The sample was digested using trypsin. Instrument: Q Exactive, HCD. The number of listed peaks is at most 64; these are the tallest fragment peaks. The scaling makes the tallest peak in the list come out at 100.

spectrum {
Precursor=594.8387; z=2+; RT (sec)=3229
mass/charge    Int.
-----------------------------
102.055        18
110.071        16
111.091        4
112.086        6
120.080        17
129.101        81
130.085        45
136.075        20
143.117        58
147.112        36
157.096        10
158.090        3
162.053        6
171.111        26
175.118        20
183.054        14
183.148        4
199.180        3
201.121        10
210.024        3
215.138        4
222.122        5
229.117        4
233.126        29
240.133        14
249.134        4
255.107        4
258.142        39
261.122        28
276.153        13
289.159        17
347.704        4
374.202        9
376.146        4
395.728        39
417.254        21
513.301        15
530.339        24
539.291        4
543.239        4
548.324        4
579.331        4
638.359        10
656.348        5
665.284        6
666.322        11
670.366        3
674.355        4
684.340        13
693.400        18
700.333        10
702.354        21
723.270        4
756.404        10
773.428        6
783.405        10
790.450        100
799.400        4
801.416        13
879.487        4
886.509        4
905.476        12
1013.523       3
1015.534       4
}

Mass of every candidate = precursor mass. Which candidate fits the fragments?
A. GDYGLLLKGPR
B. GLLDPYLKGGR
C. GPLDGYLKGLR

B: GLLDPYLKGGR. In terms of matched b and y ions, the counts are 1 for A, 9 for B and 1 for C.

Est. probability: 0.99
Peak identities: R-17 immonium (112.09) | Y immonium (136.08) | a2 (143.12) | y1-17 (158.09) | b2 (171.11) | y1 (175.12) | y3 (289.16) | int PYL (374.20) | int DPY (376.15) | y7^2+ (395.73) | y4 (417.25) | y5 (530.34) | y6 (693.40) | y7-17 (773.43) | y7 (790.45) | y8 (905.48)